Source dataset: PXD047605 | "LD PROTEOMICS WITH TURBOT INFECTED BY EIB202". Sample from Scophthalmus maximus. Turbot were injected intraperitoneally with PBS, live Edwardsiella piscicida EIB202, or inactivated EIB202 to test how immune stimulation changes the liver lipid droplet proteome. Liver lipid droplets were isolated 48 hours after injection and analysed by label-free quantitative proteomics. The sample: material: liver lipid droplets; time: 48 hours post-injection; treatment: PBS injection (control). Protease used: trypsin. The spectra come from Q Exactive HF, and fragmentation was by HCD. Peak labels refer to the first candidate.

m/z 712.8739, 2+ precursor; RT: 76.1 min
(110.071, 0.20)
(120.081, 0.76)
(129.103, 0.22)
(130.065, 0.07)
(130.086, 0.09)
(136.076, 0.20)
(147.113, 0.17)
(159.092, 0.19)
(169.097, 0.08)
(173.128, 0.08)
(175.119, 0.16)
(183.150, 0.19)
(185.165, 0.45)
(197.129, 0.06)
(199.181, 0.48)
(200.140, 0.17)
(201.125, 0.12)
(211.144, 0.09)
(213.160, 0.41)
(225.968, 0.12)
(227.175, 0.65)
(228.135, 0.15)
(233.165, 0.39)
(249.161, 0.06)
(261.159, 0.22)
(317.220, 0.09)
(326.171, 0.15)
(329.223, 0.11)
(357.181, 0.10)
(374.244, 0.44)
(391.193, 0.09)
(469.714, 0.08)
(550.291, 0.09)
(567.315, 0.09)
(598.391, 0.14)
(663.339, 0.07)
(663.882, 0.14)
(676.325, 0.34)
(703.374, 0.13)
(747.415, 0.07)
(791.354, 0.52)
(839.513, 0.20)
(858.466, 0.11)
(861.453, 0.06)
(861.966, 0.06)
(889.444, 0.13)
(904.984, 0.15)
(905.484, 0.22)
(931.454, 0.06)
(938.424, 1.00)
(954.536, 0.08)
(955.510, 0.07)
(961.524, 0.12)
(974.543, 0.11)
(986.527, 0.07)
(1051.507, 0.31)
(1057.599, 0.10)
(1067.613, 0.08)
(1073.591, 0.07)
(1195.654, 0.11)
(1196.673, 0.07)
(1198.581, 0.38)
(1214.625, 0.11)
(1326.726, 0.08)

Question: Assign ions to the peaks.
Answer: y1+ +R 175.119 | y3+ +ES 391.193 | y6+ +GLD 676.325 | y7+ +D 791.354 | y8+ +F 938.424 | y8++ 469.714 | y9+ +I 1051.507 | y10+ +F 1198.581 | b2+ +LL 227.175 | b3+ +F 374.244 | a2+ 199.181 | int(LF-CO) 233.165 | int(LF) 261.159 | imm(F) 120.081

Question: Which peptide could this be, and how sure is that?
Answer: LLFIFDGLDESR (very high, 99%)